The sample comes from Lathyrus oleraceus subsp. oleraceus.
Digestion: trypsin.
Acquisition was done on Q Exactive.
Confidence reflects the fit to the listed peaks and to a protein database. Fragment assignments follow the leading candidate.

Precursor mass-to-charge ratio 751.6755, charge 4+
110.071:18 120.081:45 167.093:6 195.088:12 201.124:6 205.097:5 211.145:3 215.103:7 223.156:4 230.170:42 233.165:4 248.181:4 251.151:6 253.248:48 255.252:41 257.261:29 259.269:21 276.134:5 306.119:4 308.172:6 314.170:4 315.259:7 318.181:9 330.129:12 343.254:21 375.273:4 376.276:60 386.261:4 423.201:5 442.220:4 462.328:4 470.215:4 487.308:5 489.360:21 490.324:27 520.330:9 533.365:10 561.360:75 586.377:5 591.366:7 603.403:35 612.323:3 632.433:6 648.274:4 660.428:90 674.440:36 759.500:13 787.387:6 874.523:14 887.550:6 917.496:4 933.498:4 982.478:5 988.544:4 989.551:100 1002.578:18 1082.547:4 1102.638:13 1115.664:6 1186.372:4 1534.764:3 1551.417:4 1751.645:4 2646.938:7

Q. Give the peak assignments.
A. 376.276 (y1) | 489.360 (y2) | 603.403 (y3) | 674.440 (y4) | 887.550 (y6) | 1002.578 (y7) | 1115.664 (y8) | 343.254 (b1) | 490.324 (b2) | 561.360 (b3) | 660.428 (b4) | 759.500 (b5) | 874.523 (b6) | 989.551 (b7) | 1102.638 (b8) | 586.377 (y3-NH3) | 315.259 (a1) | 462.328 (a2) | 533.365 (a3) | 632.433 (a4) | 167.093 (internal GH-CO) | 195.088 (internal GH) | 205.097 (internal FG) | 215.103 (internal VD) | 223.156 (internal HI-CO) | 251.151 (internal HI) | 276.134 (internal FQ) | 308.172 (internal GHI) | 314.170 (internal VVD) | 318.181 (internal FAV) | 330.129 (internal VDD) | 423.201 (internal GHID) | 470.215 (internal FQGH) | 110.071 (imm H) | 120.081 (imm F) | 230.170 (cleaved tag)

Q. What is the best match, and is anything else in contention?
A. [+229.1629]-LFAVVDDIFGLFQGHIDNVANLK[+229.1629]
Certainty: 99%

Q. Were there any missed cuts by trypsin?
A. There are none.